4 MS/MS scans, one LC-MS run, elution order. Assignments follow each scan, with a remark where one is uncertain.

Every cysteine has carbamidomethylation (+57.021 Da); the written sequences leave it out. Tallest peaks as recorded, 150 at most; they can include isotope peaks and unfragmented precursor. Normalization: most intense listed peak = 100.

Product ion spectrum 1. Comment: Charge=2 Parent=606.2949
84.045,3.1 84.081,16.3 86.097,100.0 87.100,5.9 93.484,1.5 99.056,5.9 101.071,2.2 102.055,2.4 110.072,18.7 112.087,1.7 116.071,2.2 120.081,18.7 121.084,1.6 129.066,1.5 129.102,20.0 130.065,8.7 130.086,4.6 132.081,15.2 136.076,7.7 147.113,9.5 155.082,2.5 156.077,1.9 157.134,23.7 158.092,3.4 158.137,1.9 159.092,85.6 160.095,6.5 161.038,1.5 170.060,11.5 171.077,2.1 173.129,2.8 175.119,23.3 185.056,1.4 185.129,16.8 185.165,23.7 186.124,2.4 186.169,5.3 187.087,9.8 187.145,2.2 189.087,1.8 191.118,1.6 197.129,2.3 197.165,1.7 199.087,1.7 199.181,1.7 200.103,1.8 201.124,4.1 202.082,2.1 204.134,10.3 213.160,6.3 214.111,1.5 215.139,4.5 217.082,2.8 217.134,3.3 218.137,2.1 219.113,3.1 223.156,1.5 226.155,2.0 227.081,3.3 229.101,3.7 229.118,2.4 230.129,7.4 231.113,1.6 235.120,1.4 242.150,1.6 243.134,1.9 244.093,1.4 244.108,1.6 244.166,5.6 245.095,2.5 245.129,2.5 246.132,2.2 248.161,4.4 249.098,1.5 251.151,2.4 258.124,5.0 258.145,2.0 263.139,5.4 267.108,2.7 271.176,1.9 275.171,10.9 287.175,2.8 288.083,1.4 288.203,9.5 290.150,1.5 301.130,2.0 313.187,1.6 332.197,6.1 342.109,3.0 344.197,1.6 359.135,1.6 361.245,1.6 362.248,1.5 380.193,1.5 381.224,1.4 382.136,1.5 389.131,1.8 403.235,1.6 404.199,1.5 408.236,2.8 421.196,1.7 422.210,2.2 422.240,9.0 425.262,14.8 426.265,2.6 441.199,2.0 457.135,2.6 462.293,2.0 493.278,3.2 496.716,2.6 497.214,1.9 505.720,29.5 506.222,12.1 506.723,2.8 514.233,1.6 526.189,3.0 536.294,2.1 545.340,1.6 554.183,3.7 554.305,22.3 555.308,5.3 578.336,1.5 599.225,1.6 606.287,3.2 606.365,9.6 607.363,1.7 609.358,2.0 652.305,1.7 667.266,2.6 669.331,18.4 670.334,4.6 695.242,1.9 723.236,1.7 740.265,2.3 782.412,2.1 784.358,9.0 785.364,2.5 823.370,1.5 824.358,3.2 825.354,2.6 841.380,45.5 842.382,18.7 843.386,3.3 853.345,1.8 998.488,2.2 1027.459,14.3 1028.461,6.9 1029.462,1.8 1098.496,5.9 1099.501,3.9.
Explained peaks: 175.119: y1+, 288.203: y2+, 425.262: y3+, 554.305: y4+, 669.331: y5+, 784.358: y6+, 841.380: y7+, 421.196: y7++, 1027.459: y8+, 514.233: y8++, 1098.496: y9+, 185.129: b2+, 158.092: y1-NH3+, 271.176: y2-NH3+, 408.236: y3-NH3+, 536.294: y4-H2O+, 652.305: y5-NH3+, 823.370: y7-H2O+, 824.358: y7-NH3+, 505.720: y8-NH3++, 157.134: a2+, 223.156: internal-HL-CO, 230.129: internal-AW-CO, 244.108: internal-WG, 249.098: internal-EH-H2O, 251.151: internal-HL, 258.124: internal-AW, 267.108: internal-EH, 288.083: internal-GDD, 359.135: internal-WGD, 380.193: internal-EHL, 382.136: internal-DEH, 84.045: immonium E-H2O, 86.097: immonium L/I, 102.055: immonium E, 110.072: immonium H, 112.087: immonium R-NH3, 159.092: immonium W, 87.100: immonium L/I isotope, 158.137: a2+ isotope, 160.095: immonium W isotope, 426.265: y3+ isotope, 506.222: y8-NH3++ isotope, 506.723: y8-NH3++ 2nd isotope, 555.308: y4+ isotope, 670.334: y5+ isotope, 785.364: y6+ isotope, 825.354: y7-NH3+ isotope, 842.382: y7+ isotope, 843.386: y7+ 2nd isotope, 1028.461: y8+ isotope, 1029.462: y8+ 2nd isotope, 1099.501: y9+ isotope
Likeliest peptide: IAWGDDEHLR, probability 0.99

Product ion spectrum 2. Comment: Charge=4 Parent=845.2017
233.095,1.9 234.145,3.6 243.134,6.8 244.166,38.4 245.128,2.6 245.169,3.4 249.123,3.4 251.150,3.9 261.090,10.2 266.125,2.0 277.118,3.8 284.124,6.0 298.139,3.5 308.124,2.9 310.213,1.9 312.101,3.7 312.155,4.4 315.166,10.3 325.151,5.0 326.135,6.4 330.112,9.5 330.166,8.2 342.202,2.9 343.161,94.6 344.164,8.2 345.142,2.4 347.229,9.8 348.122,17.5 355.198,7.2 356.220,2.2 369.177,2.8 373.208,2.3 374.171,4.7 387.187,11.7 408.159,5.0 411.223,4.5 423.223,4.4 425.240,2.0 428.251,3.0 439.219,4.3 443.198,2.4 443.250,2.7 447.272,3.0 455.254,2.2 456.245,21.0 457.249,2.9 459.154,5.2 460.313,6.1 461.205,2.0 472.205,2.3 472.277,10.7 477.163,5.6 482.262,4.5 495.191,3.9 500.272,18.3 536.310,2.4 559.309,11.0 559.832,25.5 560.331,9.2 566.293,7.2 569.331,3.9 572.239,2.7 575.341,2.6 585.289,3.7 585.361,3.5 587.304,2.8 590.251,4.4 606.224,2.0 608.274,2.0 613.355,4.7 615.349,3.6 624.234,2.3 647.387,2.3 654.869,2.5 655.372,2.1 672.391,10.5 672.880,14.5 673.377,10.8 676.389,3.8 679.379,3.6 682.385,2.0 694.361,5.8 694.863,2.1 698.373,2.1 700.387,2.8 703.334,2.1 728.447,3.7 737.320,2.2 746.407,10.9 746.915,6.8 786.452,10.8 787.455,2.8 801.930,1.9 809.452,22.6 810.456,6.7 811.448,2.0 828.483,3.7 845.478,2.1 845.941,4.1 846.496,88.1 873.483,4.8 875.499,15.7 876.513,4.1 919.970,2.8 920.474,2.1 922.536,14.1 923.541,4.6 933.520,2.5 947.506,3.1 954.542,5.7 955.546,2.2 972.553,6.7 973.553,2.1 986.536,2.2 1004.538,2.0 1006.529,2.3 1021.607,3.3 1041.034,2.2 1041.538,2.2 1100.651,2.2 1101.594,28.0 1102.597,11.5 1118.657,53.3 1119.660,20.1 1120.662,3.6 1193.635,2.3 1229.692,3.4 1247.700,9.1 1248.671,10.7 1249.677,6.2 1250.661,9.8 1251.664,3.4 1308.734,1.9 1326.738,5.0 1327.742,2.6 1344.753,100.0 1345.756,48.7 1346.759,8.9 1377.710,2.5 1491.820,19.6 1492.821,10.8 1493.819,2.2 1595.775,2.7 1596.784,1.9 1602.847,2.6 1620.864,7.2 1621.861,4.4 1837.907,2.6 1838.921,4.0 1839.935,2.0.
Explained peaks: 873.483: y23+++, 387.187: b4+, 500.272: b5+, 587.304: b6+, 315.166: y3-H2O+, 369.177: b4-H2O+, 482.262: b5-H2O+, 472.277: a5+, 559.309: a6+
Likeliest peptide: EGVTLSDGKVKPAILTYIDNQTSHVTIYEGK picked at isotope +1, probability 0.20; or HQKPTQLNPEGGILETEAAIHVSNVQLLDPK picked at isotope +1, probability 0.15; or HQKPTQLNPEGGILETEAAIHVSN(deam)VQLLDPK, probability 0.10; or HQKPTQLNPEGGILETEAAIHVSNVQ(deam)LLDPK, probability 0.05

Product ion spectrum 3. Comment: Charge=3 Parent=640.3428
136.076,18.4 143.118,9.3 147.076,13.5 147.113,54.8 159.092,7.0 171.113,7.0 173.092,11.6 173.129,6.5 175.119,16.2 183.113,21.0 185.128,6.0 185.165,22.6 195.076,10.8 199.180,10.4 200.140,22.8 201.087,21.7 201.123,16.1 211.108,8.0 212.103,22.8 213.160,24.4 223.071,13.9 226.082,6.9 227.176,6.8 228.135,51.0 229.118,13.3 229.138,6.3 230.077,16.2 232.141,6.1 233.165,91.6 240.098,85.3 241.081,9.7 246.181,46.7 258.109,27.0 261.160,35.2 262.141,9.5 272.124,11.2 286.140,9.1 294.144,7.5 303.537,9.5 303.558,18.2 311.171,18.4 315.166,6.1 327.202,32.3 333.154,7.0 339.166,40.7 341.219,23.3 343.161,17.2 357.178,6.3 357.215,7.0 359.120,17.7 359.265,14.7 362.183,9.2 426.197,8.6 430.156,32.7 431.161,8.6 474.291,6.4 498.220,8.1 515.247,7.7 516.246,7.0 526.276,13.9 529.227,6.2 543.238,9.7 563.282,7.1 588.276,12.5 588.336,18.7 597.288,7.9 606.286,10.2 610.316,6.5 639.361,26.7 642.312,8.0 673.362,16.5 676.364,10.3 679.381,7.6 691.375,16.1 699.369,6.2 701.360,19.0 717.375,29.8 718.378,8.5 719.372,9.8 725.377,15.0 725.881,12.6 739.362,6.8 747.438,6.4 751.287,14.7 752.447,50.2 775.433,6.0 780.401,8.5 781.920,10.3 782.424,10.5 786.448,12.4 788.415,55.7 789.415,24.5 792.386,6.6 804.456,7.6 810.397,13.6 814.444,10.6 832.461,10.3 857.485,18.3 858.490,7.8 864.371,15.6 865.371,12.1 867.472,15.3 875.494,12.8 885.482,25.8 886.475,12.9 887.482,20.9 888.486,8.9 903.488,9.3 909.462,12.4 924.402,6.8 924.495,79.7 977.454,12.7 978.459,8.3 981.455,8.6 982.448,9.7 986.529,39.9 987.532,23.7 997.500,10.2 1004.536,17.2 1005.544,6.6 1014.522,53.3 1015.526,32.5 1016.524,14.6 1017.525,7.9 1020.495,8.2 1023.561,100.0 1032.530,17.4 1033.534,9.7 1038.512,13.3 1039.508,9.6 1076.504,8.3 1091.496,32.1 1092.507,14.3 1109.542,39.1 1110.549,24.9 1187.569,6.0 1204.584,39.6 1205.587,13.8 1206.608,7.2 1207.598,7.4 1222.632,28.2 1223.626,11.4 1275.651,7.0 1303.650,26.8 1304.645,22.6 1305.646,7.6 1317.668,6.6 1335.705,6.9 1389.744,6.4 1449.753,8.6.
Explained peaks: 147.113: y1+, 246.181: y2+, 359.265: y3+, 474.291: y4+, 588.336: y5+, 717.375: y6+, 788.415: y7+, 887.482: y8+, 1038.512: y9+, 1109.542: y10+, 1222.632: y11+, 1335.705: y12+, 1449.753: y13+, 725.377: y13++, 781.920: y14++, 258.109: b2+, 357.178: b3+, 1032.530: b9+, 699.369: y6-H2O+, 1020.495: y9-H2O+, 240.098: b2-H2O+, 241.081: b2-NH3+, 339.166: b3-H2O+, 679.381: b6-H2O+, 1014.522: b9-H2O+, 1004.536: a9+, 327.202: internal-VLN, 341.219: internal-QVL, 343.161: internal-NDI, 359.120: internal-END, 430.156: internal-AEND, 431.161: internal-AEND isotope, 718.378: y6+ isotope, 725.881: y13++ isotope, 782.424: y14++ isotope, 789.415: y7+ isotope, 888.486: y8+ isotope, 1005.544: a9+ isotope, 1015.526: b9-H2O+ isotope, 1016.524: b9-H2O+ 2nd isotope, 1017.525: b9-H2O+ 3rd isotope, 1033.534: b9+ isotope, 1039.508: y9+ isotope, 1110.549: y10+ isotope, 1223.626: y11+ isotope
Likeliest peptide: EQVLNLLAEVAENDIVK with a sodium ion in place of a proton (+21.982 Da); the site is not settled, probability 0.90

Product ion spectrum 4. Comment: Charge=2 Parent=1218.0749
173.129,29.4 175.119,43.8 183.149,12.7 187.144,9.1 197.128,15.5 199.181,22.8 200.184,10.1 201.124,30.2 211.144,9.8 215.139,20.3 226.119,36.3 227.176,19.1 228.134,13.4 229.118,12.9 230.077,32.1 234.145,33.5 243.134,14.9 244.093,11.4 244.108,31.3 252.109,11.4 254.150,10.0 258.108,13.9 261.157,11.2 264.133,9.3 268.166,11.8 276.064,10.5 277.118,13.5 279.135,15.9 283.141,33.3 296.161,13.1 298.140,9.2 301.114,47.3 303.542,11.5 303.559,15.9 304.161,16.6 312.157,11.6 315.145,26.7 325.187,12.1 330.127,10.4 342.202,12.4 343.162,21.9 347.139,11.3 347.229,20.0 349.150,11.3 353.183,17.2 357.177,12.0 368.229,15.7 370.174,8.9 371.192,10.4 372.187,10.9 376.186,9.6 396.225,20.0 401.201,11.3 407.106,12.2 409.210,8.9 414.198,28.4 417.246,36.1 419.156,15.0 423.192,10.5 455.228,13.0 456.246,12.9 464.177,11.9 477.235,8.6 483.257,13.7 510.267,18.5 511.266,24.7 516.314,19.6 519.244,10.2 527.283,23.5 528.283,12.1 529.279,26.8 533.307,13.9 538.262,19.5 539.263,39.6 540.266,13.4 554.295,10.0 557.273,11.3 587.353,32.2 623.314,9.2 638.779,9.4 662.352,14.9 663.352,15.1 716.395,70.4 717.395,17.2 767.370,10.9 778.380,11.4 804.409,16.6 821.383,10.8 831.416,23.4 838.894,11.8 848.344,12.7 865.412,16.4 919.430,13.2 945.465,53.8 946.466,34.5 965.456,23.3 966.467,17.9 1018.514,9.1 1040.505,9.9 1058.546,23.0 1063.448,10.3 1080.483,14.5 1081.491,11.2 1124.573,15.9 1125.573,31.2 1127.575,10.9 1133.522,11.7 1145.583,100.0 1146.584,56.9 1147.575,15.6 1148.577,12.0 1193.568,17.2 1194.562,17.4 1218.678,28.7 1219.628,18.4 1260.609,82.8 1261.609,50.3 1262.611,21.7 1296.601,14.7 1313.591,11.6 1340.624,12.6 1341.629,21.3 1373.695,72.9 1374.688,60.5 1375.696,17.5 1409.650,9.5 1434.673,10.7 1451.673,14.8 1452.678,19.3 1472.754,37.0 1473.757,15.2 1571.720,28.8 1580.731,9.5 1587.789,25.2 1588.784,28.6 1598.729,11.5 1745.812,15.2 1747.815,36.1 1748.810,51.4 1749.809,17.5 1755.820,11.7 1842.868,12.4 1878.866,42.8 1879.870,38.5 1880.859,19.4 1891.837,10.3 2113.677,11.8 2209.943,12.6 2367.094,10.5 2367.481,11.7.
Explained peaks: 234.145: y2+, 347.229: y3+, 533.307: y4+, 662.352: y5+, 965.456: y8+, 1080.483: y9+, 1193.568: y10+, 1340.624: y11+, 1598.729: y13+, 227.176: b2+, 342.202: b3+, 456.246: b4+, 527.283: b5+, 1571.720: b13+, 1063.448: y9-NH3+, 1451.673: y12-H2O+, 1891.837: y15-NH3+, 1452.678: b12-H2O+, 199.181: a2+, 528.283: b5+ isotope, 966.467: y8+ isotope, 1081.491: y9+ isotope, 1194.562: y10+ isotope
Likeliest peptide: IIDNAYFEQ(deam)FLDTSDEWISK, probability 0.80

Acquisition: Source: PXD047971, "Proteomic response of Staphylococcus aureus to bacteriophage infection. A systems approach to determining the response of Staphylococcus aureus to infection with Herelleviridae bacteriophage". Organism of origin: Staphylococcus aureus. The study asks how a phage-resistant clinical Staphylococcus aureus strain of sequence type 239 responds to infection with a Herelleviridae phage. Exponential cultures were either infected with phage vB_SauM-515A1 at MOI 10 or left uninfected for 30 min, in three biological replicates, and analysed by proteomics alongside transcriptomics. Sample details: strain: SA191REV (sequence type 239); material: cells; medium: LB. Enzymatic digestion was performed using trypsin. Data acquired on Q Exactive HF.